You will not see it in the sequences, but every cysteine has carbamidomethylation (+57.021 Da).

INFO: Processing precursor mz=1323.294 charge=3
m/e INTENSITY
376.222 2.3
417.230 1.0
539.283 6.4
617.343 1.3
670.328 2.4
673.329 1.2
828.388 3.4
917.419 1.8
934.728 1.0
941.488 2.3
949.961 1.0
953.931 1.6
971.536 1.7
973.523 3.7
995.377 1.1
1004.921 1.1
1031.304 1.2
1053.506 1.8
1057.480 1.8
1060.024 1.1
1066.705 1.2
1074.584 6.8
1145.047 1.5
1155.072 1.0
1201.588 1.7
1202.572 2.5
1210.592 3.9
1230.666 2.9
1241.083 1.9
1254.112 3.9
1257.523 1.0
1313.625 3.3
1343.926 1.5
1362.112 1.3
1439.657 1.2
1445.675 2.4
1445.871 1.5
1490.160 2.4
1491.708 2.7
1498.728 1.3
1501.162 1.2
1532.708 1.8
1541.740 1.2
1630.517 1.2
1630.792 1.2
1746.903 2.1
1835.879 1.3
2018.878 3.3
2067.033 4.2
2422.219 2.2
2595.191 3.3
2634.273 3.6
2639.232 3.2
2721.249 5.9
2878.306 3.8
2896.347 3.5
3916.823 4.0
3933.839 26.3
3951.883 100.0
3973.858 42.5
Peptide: ITTTSIEQVTGVQNGTSESNASTLSGANFDLGTM[Oxidation]YQTK (0.60); else anything else (0.40)
Precursor neutral mass: 3966.860 Da
Peaks accounted for:
- 376.222: y3
- 539.283: y4
- 417.230: b4
- 617.343: b6
- 973.523: b9
- 1074.584: b10
- 1230.666: b12
- 2896.347: b29

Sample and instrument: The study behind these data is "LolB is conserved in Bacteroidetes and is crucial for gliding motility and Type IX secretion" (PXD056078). The sample was taken from Flavobacterium johnsoniae. enzyme=trypsin. The experiment used timsTOF Pro as its mass spectrometer.